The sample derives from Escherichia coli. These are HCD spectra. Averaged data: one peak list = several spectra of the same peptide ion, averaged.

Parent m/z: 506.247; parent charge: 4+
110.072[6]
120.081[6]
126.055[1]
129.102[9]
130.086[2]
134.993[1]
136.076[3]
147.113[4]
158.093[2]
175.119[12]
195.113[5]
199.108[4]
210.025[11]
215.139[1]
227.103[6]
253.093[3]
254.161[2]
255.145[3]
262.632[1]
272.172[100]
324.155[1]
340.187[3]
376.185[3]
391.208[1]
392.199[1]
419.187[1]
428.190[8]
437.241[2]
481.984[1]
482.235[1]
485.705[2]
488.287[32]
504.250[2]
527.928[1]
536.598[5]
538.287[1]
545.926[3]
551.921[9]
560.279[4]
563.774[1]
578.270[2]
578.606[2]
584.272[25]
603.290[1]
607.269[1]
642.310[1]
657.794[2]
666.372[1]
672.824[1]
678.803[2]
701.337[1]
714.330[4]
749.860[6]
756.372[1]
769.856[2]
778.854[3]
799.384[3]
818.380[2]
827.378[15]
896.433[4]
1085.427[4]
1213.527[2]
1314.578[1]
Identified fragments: 272.172 = y_2+; 584.272 = b_15+++; 175.119 = y_1+; 110.072 = immonium H; 227.103 = internal PE; 749.860 = b_13++; 195.113 = b_2+; 896.433 = b_8+; 199.108 = internal PE-CO; 253.093 = internal HD; 255.145 = y_2-NH3+; 545.926 = b_14+++; 376.185 = y_9+++; 340.187 = internal PEL; 136.076 = immonium Y; 254.161 = y_2-H2O+; 158.093 = y_1-NH3+; 437.241 = b_4+; 678.803 = y_11++; 642.310 = y_16+++; 563.774 = y_9++; 482.235 = y_16++++ isotope; 538.287 = b_5+; 672.824 = b_11++; 324.155 = b_3+; 481.984 = y_16++++; 215.139 = internal LT; 262.632 = y_4++; 391.208 = b_7++
Sequence: PPELTKDDERYPGHDPR (prob. 0.99)
Modified residues: none
Calculated monoisotopic mass: 2020.9603 Da
Intensity explained: 58%
Cleavages seen: 13 of 16
Source protein: 2,3-bisphosphoglycerate-dependent phosphoglycerate mutase (gpmA, P62707)
Residues: 123-139
Protein's organism: Escherichia coli
Residues whose order the peaks leave open: E9-Y11, P12-G13